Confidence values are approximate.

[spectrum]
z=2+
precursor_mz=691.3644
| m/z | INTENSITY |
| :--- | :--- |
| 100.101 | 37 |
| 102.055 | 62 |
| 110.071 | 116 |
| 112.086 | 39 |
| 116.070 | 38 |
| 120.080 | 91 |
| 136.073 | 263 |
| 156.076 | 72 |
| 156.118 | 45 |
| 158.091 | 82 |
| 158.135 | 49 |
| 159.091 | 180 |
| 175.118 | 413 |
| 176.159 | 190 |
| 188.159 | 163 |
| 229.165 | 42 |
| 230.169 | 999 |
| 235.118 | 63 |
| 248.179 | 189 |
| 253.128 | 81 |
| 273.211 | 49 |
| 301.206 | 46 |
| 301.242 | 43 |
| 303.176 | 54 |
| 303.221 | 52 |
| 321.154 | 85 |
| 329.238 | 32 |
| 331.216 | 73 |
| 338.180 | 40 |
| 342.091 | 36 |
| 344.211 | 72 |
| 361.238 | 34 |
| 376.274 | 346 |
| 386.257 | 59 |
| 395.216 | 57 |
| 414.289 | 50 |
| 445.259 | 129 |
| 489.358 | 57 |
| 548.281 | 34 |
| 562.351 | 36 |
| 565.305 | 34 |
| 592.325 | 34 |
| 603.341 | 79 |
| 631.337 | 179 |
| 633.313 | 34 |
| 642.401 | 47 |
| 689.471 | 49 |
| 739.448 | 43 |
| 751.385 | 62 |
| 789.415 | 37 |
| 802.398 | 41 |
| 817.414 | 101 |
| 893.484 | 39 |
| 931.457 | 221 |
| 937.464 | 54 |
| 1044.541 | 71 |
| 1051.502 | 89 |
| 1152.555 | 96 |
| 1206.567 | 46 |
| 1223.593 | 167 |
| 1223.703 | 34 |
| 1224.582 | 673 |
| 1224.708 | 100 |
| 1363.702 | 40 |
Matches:
- (tmt)-TNWWNLYR | near certain, 99%
Elemental formula: C63[13C]4H93N16[15N]O15 | Calculated mass: 1380.7142 Da | Explained intensity: 48% | Bond coverage: 7 of 7 | Precursor neutral mass: 1380.714 Da
Fragment ions: 230.169 [tag ion], 175.118 [y1], 136.073 [Imm-Y], 931.457 [b5], 159.091 [Imm-W], 631.337 [b3], 445.259 [b2], 817.414 [b4], 1051.502 [y7], 321.154 [y2-17], 158.091 [y1-17], 603.341 [a3], 331.216 [b1], 1044.541 [b6], 751.385 [y5], 937.464 [y6], 303.221 [a1], 338.180 [y2], 112.086 [Imm-R-17], 789.415 [a4], 548.281 [y4-17], 565.305 [y4]

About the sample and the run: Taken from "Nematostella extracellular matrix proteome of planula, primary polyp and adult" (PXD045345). Sample source (organism): Nematostella vectensis. The sample: material: decellularized mesoglea (extracellular matrix). Digestion protease: trypsin. Acquired on Q Exactive.